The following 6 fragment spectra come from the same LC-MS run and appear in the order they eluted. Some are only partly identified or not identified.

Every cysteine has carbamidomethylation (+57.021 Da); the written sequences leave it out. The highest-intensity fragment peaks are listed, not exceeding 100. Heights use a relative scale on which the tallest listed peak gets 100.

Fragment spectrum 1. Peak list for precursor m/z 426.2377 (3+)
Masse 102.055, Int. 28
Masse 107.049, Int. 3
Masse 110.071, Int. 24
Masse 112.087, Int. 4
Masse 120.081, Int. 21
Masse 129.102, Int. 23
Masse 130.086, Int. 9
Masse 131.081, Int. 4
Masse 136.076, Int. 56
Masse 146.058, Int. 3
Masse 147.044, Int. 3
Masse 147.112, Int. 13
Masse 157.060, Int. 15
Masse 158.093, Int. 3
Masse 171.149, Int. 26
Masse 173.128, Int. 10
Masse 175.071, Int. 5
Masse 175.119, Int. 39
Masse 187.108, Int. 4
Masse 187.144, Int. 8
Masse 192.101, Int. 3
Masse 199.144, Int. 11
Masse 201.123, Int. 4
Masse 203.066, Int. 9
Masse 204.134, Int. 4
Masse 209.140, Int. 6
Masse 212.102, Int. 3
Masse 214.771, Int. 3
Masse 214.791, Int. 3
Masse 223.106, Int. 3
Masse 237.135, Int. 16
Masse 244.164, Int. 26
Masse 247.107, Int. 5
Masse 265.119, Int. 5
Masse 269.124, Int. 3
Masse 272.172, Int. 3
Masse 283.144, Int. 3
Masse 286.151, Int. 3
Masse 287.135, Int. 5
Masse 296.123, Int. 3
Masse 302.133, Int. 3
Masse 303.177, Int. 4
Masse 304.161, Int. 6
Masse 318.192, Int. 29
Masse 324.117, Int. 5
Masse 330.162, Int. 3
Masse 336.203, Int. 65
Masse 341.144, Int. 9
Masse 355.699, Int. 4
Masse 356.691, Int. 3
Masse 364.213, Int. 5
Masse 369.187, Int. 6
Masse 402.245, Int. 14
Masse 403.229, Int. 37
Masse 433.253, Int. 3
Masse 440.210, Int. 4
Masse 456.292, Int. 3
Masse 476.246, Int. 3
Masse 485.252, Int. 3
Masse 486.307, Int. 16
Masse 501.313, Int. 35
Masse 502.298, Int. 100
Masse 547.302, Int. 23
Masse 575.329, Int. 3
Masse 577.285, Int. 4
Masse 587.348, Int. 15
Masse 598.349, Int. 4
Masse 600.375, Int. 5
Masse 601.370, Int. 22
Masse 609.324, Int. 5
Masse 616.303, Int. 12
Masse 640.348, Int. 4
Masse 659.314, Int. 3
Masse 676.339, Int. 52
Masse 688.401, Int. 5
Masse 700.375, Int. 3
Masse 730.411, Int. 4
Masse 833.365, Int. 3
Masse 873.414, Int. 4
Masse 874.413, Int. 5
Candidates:
* HVVPNEVVVQ(+0.98)R | 99%
Formula: C56H93N17O17
Bonds covered: 9 of 10
Labelled peaks: Imm-E 102.055; Imm-H 110.071; Imm-R-NH3 112.087; y1-NH3 158.093; internal VV-CO 171.149; y1 175.119; internal VV 199.144; a2 209.140; internal PN 212.102; b2 237.135; y2-H2O 286.151; y2-NH3 287.135; y2 304.161; b3-H2O 318.192; b6-NH3++ 330.162; b3 336.203; internal PNE 341.144; y3 403.229; b4 433.253; y4 502.298; b5 547.302; y5 601.370; b6-NH3 659.314; b6 676.339; y6 730.411

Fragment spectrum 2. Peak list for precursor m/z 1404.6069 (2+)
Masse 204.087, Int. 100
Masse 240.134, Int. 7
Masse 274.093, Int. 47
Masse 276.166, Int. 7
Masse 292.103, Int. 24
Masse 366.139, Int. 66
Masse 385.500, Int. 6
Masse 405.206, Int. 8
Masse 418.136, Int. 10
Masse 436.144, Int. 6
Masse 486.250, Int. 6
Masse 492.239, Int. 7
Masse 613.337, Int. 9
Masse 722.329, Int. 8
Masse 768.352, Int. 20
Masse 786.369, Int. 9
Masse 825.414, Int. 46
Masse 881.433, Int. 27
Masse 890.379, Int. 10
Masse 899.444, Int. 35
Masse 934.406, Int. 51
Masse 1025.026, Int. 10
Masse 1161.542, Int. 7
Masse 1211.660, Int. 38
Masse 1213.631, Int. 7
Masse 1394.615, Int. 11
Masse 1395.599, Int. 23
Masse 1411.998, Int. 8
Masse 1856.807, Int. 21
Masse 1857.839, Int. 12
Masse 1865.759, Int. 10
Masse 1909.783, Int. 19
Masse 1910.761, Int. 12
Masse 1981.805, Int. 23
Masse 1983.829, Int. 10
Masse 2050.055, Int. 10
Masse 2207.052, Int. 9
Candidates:
* EGKFTDSENVCQERDADPDTFFAK at M+2 | 45%
* EGKFTDSEN(+0.98)VCQERDADPDTFFAK at M+1 | 10%
* other | 45%
Either deamidation, or the instrument picked a heavier isotope.
Labelled peaks (first sequence): y5 613.337; y7 825.414; parent-H2O++ 1394.615; b12 1395.599; b17 1981.805

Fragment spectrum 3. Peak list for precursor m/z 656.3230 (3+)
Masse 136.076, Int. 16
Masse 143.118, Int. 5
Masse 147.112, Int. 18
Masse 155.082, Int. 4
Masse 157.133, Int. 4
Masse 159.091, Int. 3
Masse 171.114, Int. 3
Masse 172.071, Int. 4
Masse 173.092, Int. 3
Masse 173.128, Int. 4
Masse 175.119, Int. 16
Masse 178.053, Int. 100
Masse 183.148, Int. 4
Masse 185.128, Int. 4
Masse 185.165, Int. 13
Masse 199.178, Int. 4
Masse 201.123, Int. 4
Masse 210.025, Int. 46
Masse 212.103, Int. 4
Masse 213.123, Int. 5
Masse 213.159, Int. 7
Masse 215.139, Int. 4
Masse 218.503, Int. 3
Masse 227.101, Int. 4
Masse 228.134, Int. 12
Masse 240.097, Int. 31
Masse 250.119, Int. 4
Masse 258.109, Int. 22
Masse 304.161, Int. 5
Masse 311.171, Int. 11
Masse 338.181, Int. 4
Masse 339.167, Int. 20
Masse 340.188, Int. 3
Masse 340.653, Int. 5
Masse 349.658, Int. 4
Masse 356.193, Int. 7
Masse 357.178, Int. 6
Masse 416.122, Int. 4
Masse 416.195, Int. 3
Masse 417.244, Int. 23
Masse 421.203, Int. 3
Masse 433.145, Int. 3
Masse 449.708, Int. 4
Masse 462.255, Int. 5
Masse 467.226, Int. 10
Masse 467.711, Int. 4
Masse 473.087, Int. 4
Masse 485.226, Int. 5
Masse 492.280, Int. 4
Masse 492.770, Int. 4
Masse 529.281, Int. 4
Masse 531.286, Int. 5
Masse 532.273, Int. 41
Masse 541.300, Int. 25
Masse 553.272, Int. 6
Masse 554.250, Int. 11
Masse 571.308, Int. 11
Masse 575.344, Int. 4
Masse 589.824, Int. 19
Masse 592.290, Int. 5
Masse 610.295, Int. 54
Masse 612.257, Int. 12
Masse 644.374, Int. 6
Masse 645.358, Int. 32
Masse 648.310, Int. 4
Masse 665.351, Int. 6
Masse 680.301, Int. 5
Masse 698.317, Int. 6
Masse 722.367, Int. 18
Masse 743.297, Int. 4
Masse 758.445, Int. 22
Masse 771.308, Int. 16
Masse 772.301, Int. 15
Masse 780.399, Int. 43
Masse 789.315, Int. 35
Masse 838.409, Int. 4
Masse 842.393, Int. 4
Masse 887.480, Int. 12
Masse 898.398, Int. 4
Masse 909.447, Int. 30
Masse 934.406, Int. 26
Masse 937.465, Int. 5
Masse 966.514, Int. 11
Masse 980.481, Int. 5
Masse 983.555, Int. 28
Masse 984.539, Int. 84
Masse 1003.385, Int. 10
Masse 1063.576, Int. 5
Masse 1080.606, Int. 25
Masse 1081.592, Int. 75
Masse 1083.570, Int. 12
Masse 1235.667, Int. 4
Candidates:
* EQVQSCGPPPELLN(+0.98)GNVK | 99%
Formula: C83H135N23O30S
Bonds covered: 12 of 17
Protein match: Complement factor H (CFH, P08603)
Position in protein: 625-642
Labelled peaks: y1 147.112; internal GP 155.082; internal GN 172.071; internal PE 227.101; internal QV 228.134; b2-H2O 240.097; b2 258.109; b3-H2O 339.167; internal PEL 340.188; internal QVQ 356.193; b3 357.178; y4 417.244; b4-H2O 467.226; y9++ 492.770; y5 532.273; y10++ 541.300; b5-H2O 554.250; y11++ 589.824; y6 645.358; internal PPELLN(+0.98) 665.351; y7 758.445; b7-H2O 771.308; b7-NH3 772.301; b7 789.315; y8 887.480; y9 984.539; y10-H2O 1063.576; y10 1081.592; y12 1235.667

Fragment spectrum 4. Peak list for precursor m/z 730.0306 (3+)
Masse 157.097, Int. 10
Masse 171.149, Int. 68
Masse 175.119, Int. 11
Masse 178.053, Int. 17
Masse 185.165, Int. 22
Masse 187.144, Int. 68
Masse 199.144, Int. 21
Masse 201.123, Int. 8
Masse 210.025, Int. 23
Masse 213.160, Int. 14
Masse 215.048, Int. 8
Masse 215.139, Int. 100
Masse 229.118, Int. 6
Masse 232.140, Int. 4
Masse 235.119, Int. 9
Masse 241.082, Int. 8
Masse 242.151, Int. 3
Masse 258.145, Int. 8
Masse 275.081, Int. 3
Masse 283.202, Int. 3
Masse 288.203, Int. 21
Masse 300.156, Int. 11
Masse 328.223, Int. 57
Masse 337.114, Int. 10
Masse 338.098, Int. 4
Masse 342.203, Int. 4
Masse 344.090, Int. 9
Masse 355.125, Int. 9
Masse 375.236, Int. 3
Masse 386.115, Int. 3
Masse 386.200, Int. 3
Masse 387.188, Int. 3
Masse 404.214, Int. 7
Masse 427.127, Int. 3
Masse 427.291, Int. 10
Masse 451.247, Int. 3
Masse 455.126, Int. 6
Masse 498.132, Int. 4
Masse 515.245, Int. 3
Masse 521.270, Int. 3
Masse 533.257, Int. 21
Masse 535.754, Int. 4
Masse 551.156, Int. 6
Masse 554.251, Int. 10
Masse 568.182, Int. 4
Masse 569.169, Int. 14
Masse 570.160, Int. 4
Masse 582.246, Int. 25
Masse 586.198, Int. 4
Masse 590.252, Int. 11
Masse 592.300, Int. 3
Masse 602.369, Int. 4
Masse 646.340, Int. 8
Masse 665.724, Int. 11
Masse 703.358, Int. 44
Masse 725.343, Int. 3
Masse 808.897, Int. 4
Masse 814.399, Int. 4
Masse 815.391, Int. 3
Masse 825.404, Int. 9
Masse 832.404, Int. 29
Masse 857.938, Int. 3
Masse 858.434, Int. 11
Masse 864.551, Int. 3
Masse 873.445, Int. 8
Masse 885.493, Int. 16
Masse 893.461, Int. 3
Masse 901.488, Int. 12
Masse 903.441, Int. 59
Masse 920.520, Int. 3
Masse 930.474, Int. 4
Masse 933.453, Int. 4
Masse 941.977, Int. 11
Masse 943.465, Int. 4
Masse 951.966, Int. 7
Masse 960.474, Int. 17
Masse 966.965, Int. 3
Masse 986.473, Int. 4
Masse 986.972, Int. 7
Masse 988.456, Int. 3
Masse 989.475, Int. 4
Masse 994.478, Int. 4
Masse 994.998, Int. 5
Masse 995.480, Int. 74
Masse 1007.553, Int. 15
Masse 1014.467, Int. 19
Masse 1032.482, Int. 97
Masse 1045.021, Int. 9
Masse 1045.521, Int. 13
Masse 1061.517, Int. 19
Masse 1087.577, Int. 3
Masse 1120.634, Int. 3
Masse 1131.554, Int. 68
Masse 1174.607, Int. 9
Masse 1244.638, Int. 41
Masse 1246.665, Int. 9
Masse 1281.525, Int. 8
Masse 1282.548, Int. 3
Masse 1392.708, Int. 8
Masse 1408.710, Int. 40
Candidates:
* VVGGCVAHPHSWPW(+15.99)QVSLR | 45%
* VVGGCVAHPHSW(+15.99)PWQVSLR | 25%
* other | 30%
The site of the modification is ambiguous.
Labelled peaks (first sequence): a2 171.149; y1 175.119; b2 199.144; internal GGC 275.081; y2 288.203; y3 375.236; y7++ 451.247; y5 602.369; y13++ 808.897; y14++ 858.434; y7 901.488; y16++ 966.965; y17-H2O++ 986.473; y17-NH3++ 986.972; y17++ 995.480; y18++ 1045.021; y18++ isotope 1045.521; y8 1087.577; y9 1174.607; y11 1408.710

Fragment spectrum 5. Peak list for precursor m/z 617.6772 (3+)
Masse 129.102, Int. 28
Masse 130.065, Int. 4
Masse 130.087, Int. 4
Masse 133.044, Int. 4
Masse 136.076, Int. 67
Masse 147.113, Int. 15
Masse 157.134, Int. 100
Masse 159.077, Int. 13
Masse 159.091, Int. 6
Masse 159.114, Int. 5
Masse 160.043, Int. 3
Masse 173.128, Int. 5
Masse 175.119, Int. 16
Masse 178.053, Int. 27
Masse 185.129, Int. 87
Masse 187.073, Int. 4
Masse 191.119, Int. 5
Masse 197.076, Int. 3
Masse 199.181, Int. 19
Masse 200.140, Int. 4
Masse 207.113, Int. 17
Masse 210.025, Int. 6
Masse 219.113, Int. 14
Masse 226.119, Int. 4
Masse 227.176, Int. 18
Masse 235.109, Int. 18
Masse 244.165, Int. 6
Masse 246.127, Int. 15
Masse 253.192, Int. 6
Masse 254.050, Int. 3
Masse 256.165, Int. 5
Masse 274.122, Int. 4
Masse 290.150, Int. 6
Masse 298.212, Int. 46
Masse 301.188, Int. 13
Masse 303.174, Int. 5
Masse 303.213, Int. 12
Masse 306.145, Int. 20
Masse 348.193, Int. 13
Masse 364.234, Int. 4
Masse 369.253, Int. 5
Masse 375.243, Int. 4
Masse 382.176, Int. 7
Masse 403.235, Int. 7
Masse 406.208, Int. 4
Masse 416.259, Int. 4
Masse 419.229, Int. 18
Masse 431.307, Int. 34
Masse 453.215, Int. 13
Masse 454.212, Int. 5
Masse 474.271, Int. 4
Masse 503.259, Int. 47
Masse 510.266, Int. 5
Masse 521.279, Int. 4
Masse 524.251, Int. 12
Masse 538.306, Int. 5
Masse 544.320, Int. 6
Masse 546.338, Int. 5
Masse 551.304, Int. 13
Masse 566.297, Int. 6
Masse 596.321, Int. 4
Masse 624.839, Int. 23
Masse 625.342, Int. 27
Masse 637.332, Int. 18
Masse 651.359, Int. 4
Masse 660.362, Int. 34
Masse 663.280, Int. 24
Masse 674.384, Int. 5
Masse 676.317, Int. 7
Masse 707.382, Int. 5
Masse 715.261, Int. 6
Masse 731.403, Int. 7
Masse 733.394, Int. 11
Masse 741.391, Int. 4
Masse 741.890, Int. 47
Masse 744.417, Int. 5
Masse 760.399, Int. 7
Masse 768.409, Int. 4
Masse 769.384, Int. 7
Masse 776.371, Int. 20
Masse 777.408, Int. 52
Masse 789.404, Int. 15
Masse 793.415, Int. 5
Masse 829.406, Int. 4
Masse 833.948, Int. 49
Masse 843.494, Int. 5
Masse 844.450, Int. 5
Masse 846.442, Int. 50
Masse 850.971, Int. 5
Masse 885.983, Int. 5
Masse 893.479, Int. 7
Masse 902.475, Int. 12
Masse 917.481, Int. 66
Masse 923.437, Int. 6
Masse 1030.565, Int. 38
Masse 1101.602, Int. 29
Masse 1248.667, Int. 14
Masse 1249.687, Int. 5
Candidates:
* ALLAYAFALAGN(+0.98)QDKRK | 55%
* ALLAYAFALAGNQ(+0.98)DKRK | 40%
The site of the modification is ambiguous.
Protein match: Alpha-2-macroglobulin (A2M, P01023)
Position in protein: 1148-1164
Labelled peaks (first sequence): y1-H2O 129.102; y1-NH3 130.087; Imm-Y 136.076; y1 147.113; a2 157.134; b2 185.129; internal AF-CO 191.119; internal LL-CO 199.181; internal AY-CO 207.113; internal AF 219.113; internal LL 227.176; internal AY 235.109; internal ALA 256.165; internal AFA 290.150; b3 298.212; y2 303.213; internal AYA 306.145; internal LAY 348.193; b4 369.253; internal YAF 382.176; internal AFAL 403.235; internal LAYA 419.229; y3 431.307; internal AYAF 453.215; y4 546.338; y10++ 551.304; y11++ 624.839; y11++ isotope 625.342; y12-H2O++ 651.359; y12++ 660.362; y13++ 741.890; y14-H2O++ 768.409; y14++ 777.408; y15++ 833.948; b16-NH3++ 844.450; y7 846.442; y8 917.481; y9 1030.565; y10 1101.602; y11 1248.667

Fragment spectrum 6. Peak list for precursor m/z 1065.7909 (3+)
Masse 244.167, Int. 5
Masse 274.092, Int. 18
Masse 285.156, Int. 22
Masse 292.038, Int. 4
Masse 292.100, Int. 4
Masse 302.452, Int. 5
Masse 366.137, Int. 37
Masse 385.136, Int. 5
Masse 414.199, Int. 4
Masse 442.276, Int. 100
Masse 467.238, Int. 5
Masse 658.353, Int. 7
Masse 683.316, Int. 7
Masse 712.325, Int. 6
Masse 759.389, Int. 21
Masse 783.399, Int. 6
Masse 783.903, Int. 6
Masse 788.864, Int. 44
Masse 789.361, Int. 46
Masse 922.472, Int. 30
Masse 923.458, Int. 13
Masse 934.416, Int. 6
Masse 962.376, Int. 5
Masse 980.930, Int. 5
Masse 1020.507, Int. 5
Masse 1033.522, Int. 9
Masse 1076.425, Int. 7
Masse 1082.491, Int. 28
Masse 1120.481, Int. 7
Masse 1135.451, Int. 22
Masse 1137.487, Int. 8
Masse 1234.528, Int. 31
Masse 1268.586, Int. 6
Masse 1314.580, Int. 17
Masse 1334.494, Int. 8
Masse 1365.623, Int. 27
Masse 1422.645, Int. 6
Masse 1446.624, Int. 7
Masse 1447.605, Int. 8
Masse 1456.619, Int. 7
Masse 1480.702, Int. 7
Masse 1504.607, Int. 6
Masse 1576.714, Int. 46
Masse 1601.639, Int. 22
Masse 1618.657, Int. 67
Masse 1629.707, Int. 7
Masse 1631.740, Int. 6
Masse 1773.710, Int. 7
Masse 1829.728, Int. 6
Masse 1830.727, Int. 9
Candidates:
* NGLEENFCRNPDGDPGGPWCYTTDPAVR at M+1 | 70%
* NGLEENFCRN(+0.98)PDGDPGGPWCYTTDPAVR | 15%
* other | 15%
Either deamidation, or the instrument picked a heavier isotope.
Protein match: Hepatocyte growth factor-like protein (MST1, P26927)
Position in protein: 150-177
Labelled peaks (first sequence): b3 285.156; internal PDGD 385.136; b4 414.199; y4 442.276; y6 658.353; y11++ 683.316; y7 759.389; y14++ 788.864; y14++ isotope 789.361; y8 922.472; y18++ 980.930; y9 1082.491; b9 1120.481; b10 1234.528; y10 1268.586; y11 1365.623; y12 1422.645; b12 1446.624; y14 1576.714; b14-NH3 1601.639; b14 1618.657; b17 1829.728; b17 isotope 1830.727

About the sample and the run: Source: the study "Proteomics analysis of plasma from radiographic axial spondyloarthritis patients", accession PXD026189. The sample originates from Homo sapiens. Plasma depleted of six abundant proteins (Hu6 affinity cartridge), short SDS-PAGE migration, single band excised, trypsin digestion, label-free LC-MS/MS on Q Exactive HF. Digestion protease: trypsin. The instrument in this experiment was Q Exactive HF.